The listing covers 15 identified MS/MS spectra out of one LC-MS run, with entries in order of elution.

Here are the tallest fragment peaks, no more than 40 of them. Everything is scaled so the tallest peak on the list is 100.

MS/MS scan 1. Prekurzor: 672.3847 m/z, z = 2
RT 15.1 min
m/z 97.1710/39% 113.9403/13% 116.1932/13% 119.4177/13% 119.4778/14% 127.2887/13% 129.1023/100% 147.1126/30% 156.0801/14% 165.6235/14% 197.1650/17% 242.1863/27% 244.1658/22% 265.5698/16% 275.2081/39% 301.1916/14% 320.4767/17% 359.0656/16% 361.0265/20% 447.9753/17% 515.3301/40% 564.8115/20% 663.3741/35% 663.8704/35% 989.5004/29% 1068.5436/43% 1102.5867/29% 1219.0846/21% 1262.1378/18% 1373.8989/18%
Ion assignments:
147.1126	y1
275.2081	y2
989.5004	y11
1102.5867	y12
242.1863	b2
129.1023	y1-H2O
663.3741	precursor-H2O²⁺
663.8704	precursor-NH3²⁺
Peptide call: KILGGGSSGSPQKK
Probability: 90%
PTMs: none
Explained intensity: 43%
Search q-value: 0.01
Protein: Very-long-chain (3R)-3-hydroxyacyl-CoA dehydratase (Hacd1, Q9VKD2)
Protein positions: 230-243
Protein's organism: Drosophila melanogaster

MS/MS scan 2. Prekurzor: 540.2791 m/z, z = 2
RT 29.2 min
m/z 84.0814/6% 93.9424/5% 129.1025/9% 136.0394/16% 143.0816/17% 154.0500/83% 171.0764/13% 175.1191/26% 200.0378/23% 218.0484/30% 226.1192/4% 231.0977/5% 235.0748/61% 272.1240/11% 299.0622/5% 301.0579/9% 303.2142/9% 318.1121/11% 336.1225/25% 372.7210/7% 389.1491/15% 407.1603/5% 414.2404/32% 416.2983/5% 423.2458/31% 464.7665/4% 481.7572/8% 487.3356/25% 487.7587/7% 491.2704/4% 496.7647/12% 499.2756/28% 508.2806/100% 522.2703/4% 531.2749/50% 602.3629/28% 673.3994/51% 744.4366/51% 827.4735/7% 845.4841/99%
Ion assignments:
175.1191	y1
303.2142	y2
416.2983	y3
487.3356	y4
602.3629	y5
673.3994	y6
744.4366	y7
372.7210	y7²⁺
845.4841	y8
423.2458	y8²⁺
496.7647	y9²⁺
235.0748	b2
336.1225	b3
407.1603	b4
827.4735	y8-H2O
414.2404	y8-H2O²⁺
464.7665	y9-CH4SO²⁺
487.7587	y9-H2O²⁺
171.0764	b2-CH4SO
272.1240	b3-CH4SO
318.1121	b3-H2O
389.1491	b4-H2O
508.2806	precursor-CH4SO²⁺
531.2749	precursor-H2O²⁺
143.0816	AA internal
84.0814	imm(K-NH3)
Peptide call: SM(ox)TAADAIKR
Probability: 99%
PTMs: oxidation on M2
Explained intensity: 75%
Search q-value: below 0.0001
Protein: E1 ubiquitin-activating enzyme (Uba1, Q8T0L3)
Protein positions: 664-673
Protein's organism: Drosophila melanogaster

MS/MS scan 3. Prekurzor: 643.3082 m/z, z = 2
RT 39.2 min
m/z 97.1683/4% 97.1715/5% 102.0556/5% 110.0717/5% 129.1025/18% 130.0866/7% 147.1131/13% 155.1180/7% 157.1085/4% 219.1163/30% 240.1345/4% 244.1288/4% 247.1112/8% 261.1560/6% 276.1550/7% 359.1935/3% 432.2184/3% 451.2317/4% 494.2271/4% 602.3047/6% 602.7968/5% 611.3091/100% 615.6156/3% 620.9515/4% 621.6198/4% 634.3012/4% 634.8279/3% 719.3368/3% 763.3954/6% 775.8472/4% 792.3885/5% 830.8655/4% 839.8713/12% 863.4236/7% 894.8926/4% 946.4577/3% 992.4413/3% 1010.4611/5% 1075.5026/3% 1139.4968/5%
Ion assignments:
147.1131	y1
276.1550	y2
494.2271	y4
792.3885	b6
863.4236	b7
432.2184	b7²⁺
1010.4611	b8
1139.4968	b9
129.1025	y1-H2O
130.0866	y1-NH3
359.1935	y3-CH4SO
946.4577	b8-CH4SO
992.4413	b8-H2O
1075.5026	b9-CH4SO
611.3091	precursor-CH4SO²⁺
634.3012	precursor-H2O²⁺
102.0556	imm(E)
Peptide call: RITYEEAM(ox)EK
Probability: 90%
PTMs: oxidation on M8
Explained intensity: 58%
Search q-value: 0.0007
Protein: Aspartyl-tRNA synthetase, mitochondrial, isoform D (AspRS-m, M9PDL2)
Protein positions: 730-739
Protein's organism: Drosophila melanogaster

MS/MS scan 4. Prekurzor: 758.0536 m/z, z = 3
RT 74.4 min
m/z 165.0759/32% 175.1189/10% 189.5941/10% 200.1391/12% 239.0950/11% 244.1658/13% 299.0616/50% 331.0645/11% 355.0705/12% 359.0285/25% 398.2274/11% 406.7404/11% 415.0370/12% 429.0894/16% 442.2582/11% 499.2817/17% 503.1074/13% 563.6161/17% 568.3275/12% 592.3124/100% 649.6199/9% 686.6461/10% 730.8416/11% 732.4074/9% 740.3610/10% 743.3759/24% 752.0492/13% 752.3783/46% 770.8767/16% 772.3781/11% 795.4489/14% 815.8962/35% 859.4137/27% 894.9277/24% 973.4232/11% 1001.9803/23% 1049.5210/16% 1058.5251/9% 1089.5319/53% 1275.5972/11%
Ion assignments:
175.1189	y1
406.7404	y7²⁺
442.2582	y8²⁺
499.2817	y9²⁺
592.3124	y11²⁺
770.8767	y16²⁺
1001.9803	y20²⁺
732.4074	b6
1089.5319	b11
1275.5972	b13
730.8416	b15²⁺
1049.5210	b21²⁺
795.4489	y7-NH3
398.2274	y7-NH3²⁺
752.0492	precursor-H2O³⁺
752.3783	precursor-NH3³⁺
Peptide call: LRAYVEGGAGDGENAPVTPSRR
Probability: 90%
PTMs: none
Explained intensity: 47%
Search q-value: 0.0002

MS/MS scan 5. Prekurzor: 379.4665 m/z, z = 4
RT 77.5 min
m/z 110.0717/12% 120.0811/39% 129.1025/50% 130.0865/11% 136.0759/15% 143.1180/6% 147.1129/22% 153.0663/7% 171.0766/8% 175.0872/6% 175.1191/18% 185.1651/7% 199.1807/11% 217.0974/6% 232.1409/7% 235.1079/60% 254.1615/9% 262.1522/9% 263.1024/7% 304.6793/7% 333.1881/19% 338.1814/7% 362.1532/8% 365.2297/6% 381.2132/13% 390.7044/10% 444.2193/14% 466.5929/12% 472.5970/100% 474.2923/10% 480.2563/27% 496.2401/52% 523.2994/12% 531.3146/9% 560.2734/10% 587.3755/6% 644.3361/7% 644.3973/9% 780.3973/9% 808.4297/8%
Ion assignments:
175.1191	y1
262.1522	y2
333.1881	y3
480.2563	y4
304.6793	y5²⁺
780.3973	y7
390.7044	y7²⁺
472.5970	y13³⁺
523.2994	PRPAT internal
120.0811	imm(F)
Peptide call: VPRPATIGDKFASR
Probability: 99%
PTMs: none
Explained intensity: 38%
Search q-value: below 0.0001
Protein: DNA-directed RNA polymerase I subunit RPA2 (Polr1B, P20028)
Protein positions: 864-877
Protein's organism: Drosophila melanogaster

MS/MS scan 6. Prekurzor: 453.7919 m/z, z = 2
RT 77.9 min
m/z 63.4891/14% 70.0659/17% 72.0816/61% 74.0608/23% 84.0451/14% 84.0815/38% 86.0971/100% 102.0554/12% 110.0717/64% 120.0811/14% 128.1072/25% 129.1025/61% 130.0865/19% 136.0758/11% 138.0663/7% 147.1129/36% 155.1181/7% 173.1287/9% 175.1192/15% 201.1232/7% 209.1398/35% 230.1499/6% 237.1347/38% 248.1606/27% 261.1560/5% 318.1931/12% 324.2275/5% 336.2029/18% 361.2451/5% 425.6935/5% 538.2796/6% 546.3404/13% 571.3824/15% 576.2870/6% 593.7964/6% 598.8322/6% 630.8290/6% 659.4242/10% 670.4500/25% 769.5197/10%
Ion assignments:
147.1129	y1
248.1606	y2
361.2451	y3
571.3824	y5
670.4500	y6
769.5197	y7
237.1347	b2
336.2029	b3
546.3404	b5
659.4242	b6
129.1025	y1-H2O
130.0865	y1-NH3
230.1499	y2-H2O
318.1931	b3-H2O
209.1398	a2
324.2275	PLL internal
70.0659	imm(P)
72.0816	imm(V)
74.0608	imm(T)
84.0815	imm(K-NH3)
86.0971	imm(L/I)
110.0717	imm(H)
Peptide call: HVVPLLTK
Probability: 99%
PTMs: none
Explained intensity: 78%
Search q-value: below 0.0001

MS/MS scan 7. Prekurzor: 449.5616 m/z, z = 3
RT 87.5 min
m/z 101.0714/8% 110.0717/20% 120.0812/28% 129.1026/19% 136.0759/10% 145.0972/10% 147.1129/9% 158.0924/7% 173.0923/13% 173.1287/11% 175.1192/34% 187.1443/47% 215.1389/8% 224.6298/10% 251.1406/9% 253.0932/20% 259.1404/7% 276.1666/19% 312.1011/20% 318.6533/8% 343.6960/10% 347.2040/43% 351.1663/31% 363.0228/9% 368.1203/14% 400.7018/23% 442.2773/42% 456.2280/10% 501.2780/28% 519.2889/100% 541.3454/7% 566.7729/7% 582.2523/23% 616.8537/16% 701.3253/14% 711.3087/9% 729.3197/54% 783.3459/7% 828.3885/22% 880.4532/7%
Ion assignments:
175.1192	y1
276.1666	y2
347.2040	y3
224.6298	y4²⁺
519.2889	y5
880.4532	y8
566.7729	y10²⁺
215.1389	b2
582.2523	b5
729.3197	b6
828.3885	b7
158.0924	y1-NH3
259.1404	y2-NH3
501.2780	y5-H2O
251.1406	y5-H2O²⁺
711.3087	b6-H2O
187.1443	a2
701.3253	a6
145.0972	AT-CO internal
173.0923	AT internal
253.0932	DH internal
368.1203	DHD internal
110.0717	imm(H)
120.0812	imm(F)
Peptide call: TLDHDFVATATR
Probability: 99%
PTMs: none
Explained intensity: 70%
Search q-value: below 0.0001

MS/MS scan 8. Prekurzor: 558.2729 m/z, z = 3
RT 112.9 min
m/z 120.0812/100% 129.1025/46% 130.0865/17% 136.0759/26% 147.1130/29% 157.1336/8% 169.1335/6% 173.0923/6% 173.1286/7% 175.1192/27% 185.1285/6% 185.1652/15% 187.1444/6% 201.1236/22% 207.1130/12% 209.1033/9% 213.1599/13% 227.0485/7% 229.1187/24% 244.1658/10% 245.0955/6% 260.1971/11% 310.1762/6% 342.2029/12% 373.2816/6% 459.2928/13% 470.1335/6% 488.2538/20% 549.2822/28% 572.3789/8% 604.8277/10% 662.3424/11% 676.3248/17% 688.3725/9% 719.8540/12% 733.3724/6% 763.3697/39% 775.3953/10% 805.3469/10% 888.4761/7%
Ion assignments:
147.1130	y1
260.1971	y2
373.2816	y3
187.1444	y3²⁺
604.8277	y9²⁺
662.3424	y10²⁺
719.8540	y11²⁺
763.3697	y12²⁺
129.1025	y1-H2O
130.0865	y1-NH3
207.1130	a2
120.0812	imm(F)
Peptide call: FSDDHC(nem)NKIDILK
Probability: 99%
PTMs: N-ethylmaleimide on C6
Explained intensity: 47%
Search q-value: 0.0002
Protein: Rough deal protein (rod, O96695)
Protein positions: 1894-1906
Protein's organism: Drosophila melanogaster
Further peaks fit a co-eluting peptide: DILVTDVADR, charge 2, m/z 558.80; its peaks: y1 175.1192, b2 229.1187, b3 342.2029, y6 676.3248, y7 775.3953, y8 888.4761

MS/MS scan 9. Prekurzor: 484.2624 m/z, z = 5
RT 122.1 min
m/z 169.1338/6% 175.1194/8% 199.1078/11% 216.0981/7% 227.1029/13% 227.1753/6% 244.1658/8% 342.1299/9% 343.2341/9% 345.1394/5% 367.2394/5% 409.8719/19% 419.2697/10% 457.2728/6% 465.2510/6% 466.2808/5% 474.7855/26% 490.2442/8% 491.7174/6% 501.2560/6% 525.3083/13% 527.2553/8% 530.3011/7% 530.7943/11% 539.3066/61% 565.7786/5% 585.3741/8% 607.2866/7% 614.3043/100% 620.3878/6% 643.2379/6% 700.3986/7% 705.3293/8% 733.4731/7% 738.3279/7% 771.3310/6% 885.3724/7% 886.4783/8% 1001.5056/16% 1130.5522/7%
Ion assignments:
343.2341	y3
457.2728	y4
585.3741	y5
700.3986	y6
886.4783	y7
1001.5056	y8
501.2560	y8²⁺
1130.5522	y9
565.7786	y9²⁺
614.3043	y10²⁺
409.8719	y10³⁺
620.3878	b5
733.4731	b6
367.2394	b6²⁺
474.7855	b8²⁺
539.3066	b9²⁺
530.3011	b9-H2O²⁺
530.7943	b9-NH3²⁺
199.1078	PE-CO internal
216.0981	SQ internal
227.1029	PE internal
227.1753	LL internal
342.1299	PED internal
345.1394	SQE internal
643.2379	PEDWD internal
771.3310	PEDWDK internal
Peptide call: LKQHLLSQELPEDWDKNPVK
Probability: 99%
PTMs: none
Explained intensity: 78%
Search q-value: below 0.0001
Protein: Protein disulfide-isomerase (Pdi, P54399)
Protein positions: 351-370
Protein's organism: Drosophila melanogaster

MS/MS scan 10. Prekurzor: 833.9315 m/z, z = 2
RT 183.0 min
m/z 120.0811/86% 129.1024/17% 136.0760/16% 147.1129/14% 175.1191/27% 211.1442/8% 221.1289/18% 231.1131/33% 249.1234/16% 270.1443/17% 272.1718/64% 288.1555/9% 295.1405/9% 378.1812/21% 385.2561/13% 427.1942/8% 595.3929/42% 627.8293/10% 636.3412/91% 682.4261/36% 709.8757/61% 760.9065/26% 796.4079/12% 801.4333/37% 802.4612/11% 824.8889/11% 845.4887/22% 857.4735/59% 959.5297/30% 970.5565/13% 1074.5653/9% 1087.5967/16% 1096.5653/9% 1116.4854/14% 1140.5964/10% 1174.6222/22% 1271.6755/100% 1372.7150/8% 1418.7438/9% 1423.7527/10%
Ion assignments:
175.1191	y1
272.1718	y2
385.2561	y3
595.3929	y5
682.4261	y6
845.4887	y7
959.5297	y8
1087.5967	y9
1174.6222	y10
1271.6755	y11
636.3412	y11²⁺
1418.7438	y12
709.8757	y12²⁺
249.1234	b2
627.8293	y11-NH3²⁺
231.1131	b2-H2O
378.1812	b3-H2O
221.1289	a2
211.1442	PL internal
427.1942	PSQN internal
120.0811	imm(F)
136.0760	imm(Y)
Peptide call: FTFPSQNYSPLLPR
Probability: 99%
PTMs: none
Explained intensity: 72%
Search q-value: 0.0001
Protein: GH15225p (Ulp1, Q9VWK5)
Protein positions: 127-140
Protein's organism: Drosophila melanogaster

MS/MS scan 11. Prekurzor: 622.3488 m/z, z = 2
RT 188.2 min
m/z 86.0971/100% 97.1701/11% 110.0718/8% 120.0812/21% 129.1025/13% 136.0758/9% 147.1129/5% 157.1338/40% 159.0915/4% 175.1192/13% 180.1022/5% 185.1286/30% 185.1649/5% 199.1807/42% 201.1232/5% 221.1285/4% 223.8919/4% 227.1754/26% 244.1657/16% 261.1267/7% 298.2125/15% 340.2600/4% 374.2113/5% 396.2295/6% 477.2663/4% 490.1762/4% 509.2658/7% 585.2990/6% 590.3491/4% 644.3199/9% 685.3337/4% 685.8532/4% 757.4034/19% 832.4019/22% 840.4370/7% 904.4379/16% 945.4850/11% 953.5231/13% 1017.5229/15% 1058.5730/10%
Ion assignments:
175.1192	y1
644.3199	y4
757.4034	y5
904.4379	y6
1017.5229	y7
509.2658	y7²⁺
227.1754	b2
340.2600	b3
840.4370	y6-CH4SO
953.5231	y7-CH4SO
477.2663	y7-CH4SO²⁺
199.1807	a2
590.3491	precursor-CH4SO²⁺
261.1267	LM(ox) internal
374.2113	LLM(ox) internal
86.0971	imm(L/I)
Peptide call: LLLM(ox)LQC(nem)IR
Probability: 99%
PTMs: oxidation on M4 and N-ethylmaleimide on C7
Explained intensity: 53%
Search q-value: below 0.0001
Protein: N(Alpha)-acetyltransferase 15/16, isoform A (Naa15-16, Q9VWI2)
Protein positions: 693-701
Protein's organism: Drosophila melanogaster

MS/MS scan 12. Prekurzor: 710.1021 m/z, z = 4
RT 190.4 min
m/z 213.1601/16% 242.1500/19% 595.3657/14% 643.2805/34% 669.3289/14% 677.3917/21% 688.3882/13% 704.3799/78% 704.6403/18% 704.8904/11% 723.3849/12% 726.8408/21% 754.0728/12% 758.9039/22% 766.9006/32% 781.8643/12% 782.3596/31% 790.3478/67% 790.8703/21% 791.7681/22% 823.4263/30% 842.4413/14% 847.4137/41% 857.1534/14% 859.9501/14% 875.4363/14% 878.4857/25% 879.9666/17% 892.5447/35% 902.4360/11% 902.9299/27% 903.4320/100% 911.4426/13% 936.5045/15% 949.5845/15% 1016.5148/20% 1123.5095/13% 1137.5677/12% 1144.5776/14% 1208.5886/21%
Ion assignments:
842.4413	y7
1137.5677	y10
669.3289	y12²⁺
726.8408	y13²⁺
790.8703	y14²⁺
847.4137	y15²⁺
911.4426	y16²⁺
643.2805	b6
790.3478	b7
903.4320	b8
1016.5148	b9
1144.5776	b10
781.8643	y14-H2O²⁺
782.3596	y14-NH3²⁺
902.4360	y16-H2O²⁺
902.9299	y16-NH3²⁺
875.4363	a8
242.1500	LQ internal
Peptide call: RAQDGDFLLQLQDAETGHGFLNTYK
Probability: 90%
PTMs: none
Explained intensity: 51%
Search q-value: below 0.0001

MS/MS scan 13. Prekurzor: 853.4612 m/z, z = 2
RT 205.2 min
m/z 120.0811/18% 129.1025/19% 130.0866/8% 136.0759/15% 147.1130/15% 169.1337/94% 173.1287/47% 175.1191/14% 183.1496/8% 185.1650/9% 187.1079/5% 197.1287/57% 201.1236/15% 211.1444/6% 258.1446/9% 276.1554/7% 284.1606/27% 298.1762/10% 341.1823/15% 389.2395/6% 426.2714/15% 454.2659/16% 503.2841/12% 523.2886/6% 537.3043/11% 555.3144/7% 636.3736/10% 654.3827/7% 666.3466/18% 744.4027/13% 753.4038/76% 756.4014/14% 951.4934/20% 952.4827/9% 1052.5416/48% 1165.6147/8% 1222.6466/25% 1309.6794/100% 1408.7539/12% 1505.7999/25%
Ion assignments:
147.1130	y1
276.1554	y2
389.2395	y3
503.2841	y4
666.3466	y5
951.4934	y7
1052.5416	y8
1222.6466	y10
1309.6794	y11
1408.7539	y12
1505.7999	y13
753.4038	y13²⁺
201.1236	b2
298.1762	b3
654.3827	b7
129.1025	y1-H2O
130.0866	y1-NH3
258.1446	y2-H2O
744.4027	y13-H2O²⁺
523.2886	b6-H2O
636.3736	b7-H2O
173.1287	a2
169.1337	PV-CO internal
183.1496	IP-CO internal
187.1079	VS internal
197.1287	PV internal
211.1444	IP internal
284.1606	PVS internal
341.1823	PVSG internal
454.2659	PVSGL internal
555.3144	PVSGLT internal
136.0759	imm(Y)
Peptide call: SIPVSGLTVWYNLEK
Probability: 99%
PTMs: none
Explained intensity: 89%
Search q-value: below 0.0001
Protein: Protein unc-13 homolog 4B (stac, Q9VBY8)
Protein positions: 305-319
Protein's organism: Drosophila melanogaster

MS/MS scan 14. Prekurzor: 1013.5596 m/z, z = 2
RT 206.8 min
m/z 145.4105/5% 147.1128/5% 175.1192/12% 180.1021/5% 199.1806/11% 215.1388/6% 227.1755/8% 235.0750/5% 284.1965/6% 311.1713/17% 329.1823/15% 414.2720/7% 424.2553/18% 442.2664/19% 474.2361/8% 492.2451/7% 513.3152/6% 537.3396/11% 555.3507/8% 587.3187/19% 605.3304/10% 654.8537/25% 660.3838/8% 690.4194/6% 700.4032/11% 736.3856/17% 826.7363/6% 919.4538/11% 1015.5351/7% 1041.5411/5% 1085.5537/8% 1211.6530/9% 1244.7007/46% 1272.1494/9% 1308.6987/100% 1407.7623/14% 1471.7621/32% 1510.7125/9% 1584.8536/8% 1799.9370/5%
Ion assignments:
175.1192	y1
1041.5411	y9
1211.6530	y11
1308.6987	y12
654.8537	y12²⁺
1471.7621	y13
736.3856	y13²⁺
1584.8536	y14
1799.9370	y17
227.1755	b2
284.1965	b3
442.2664	b5
555.3507	b6
1244.7007	y12-CH4SO
1407.7623	y13-CH4SO
424.2553	b5-H2O
537.3396	b6-H2O
700.4032	b7-H2O
199.1806	a2
414.2720	a5
215.1388	TI internal
329.1823	IGGT internal
Peptide call: IIGGTIYPGLM(ox)LTSAALYR
Probability: 90%
PTMs: oxidation on M11
Explained intensity: 72%
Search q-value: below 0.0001

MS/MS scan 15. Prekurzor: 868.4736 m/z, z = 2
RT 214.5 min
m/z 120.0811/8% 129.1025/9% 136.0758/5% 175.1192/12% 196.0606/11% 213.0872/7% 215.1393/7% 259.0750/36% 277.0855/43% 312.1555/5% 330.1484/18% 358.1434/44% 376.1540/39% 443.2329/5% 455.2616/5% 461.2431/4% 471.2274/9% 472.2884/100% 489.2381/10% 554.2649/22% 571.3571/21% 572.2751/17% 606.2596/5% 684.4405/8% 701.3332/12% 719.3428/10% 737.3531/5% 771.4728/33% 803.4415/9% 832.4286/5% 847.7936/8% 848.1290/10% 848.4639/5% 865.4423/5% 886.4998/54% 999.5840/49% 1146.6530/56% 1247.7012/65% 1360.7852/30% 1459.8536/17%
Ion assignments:
175.1192	y1
472.2884	y4
571.3571	y5
684.4405	y6
771.4728	y7
886.4998	y8
999.5840	y9
1146.6530	y10
1247.7012	y11
1360.7852	y12
1459.8536	y13
277.0855	b2
376.1540	b3
489.2381	b4
737.3531	b6
455.2616	y4-NH3
213.0872	b2-CH4SO
259.0750	b2-H2O
312.1555	b3-CH4SO
358.1434	b3-H2O
471.2274	b4-H2O
572.2751	b5-H2O
719.3428	b6-H2O
832.4286	b7-H2O
461.2431	a4
215.1393	LT internal
120.0811	imm(F)
Peptide call: EM(ox)VLTFIDSLVPTVR
Probability: 90%
PTMs: oxidation on M2
Explained intensity: 85%
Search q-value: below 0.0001
Protein: Lethal (3) 80Fj, isoform A (l(3)80Fj, Q7PLL6)
Protein positions: 1955-1969
Protein's organism: Drosophila melanogaster

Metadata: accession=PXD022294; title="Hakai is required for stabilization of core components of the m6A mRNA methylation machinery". The sample originates from Drosophila melanogaster. Recorded for this sample: strain: S2R+; material: cells; genotype: control knockdown (lacZ dsRNA). Digestion of the proteins employed trypsin. MS instrument: Q Exactive Plus | fragmentation: HCD.